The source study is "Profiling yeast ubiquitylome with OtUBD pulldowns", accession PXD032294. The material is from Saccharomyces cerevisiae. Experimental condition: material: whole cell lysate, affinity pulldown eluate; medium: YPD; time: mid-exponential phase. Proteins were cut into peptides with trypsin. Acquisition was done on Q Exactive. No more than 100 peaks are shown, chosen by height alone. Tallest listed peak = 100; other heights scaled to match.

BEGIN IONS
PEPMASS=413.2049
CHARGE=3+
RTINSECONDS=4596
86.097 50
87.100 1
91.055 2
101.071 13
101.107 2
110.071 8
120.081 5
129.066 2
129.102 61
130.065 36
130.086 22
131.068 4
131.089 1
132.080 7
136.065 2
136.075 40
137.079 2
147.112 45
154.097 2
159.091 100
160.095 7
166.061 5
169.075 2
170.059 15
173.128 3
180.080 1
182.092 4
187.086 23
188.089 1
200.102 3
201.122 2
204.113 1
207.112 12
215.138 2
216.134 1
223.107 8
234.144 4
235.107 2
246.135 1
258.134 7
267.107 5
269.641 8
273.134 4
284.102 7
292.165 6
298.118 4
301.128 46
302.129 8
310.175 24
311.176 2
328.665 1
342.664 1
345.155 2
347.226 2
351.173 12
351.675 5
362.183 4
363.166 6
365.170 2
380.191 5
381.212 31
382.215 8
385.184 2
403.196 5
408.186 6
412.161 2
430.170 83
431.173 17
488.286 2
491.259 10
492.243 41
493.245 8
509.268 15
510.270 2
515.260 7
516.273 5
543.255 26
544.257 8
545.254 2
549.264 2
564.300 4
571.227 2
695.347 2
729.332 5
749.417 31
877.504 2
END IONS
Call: YHEIWQAYK
Confidence: secure, 99%
Calculated mass: 1236.5928 Da; Mass error: +0.1 ppm; Share of listed intensity explained: 75%; Cleavages seen: 7 of 8; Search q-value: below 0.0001; Stretches of unproven order: Y1-H2
Peak assignments: 147.112 -> y1, 310.175 -> y2, 381.212 -> y3, 509.268 -> y4, 695.347 -> y5, 301.128 -> b2, 430.170 -> b3, 543.255 -> b4, 729.332 -> b5, 365.170 -> b5^2+, 129.102 -> y1-18, 130.086 -> y1-17, 292.165 -> y2-18, 491.259 -> y4-18, 492.243 -> y4-17, 273.134 -> a2, 515.260 -> a4, 200.102 -> int(QA), 207.112 -> int(AY-28), 235.107 -> int(AY), 267.107 -> int(HE), 362.183 -> int(HEI-18), 363.166 -> int(QAY), 380.191 -> int(HEI), 86.097 -> imm. L/I, 101.071 -> imm. Q, 101.107 -> imm. K, 110.071 -> imm. H, 136.075 -> imm. Y, 159.091 -> imm. W, 87.100 -> imm. L/I isotope, 131.089 -> y1-17 isotope, 137.079 -> imm. Y isotope, 160.095 -> imm. W isotope, 302.129 -> b2 isotope, 311.176 -> y2 isotope, 382.215 -> y3 isotope, 431.173 -> b3 isotope, 493.245 -> y4-17 isotope, 510.270 -> y4 isotope, 544.257 -> b4 isotope